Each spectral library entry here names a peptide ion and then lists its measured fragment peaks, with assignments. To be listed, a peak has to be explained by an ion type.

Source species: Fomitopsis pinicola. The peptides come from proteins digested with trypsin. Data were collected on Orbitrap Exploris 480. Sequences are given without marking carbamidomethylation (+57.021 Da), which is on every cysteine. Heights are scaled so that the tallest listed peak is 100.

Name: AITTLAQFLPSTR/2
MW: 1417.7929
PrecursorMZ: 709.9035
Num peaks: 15
120.081 89 imm(F)
157.133 40 a(2)
175.119 44 y(1)
185.129 44 b(2)
369.216 22 b(4)-H2O
387.223 22 b(4)
443.229 34 y(4)-NH3
460.251 73 y(4)
573.335 19 y(5)
720.405 44 y(6)
848.459 56 y(7)
919.487 100 y(8)
1032.573 37 y(9)
1133.629 23 y(10)
1234.655 27 y(11)
Confidence in the match: secure

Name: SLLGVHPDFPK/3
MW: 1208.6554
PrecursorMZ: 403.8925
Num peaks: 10
120.081 32 imm(F)
129.102 32 y(1)-H2O
130.086 14 y(1)-NH3
147.113 23 y(1)
173.128 100 a(2)
201.123 16 b(2)
244.165 22 y(2)
370.690 19 y(6)^2+
448.740 14 y(8)^2+
603.309 34 y(5)
Confidence in the match: secure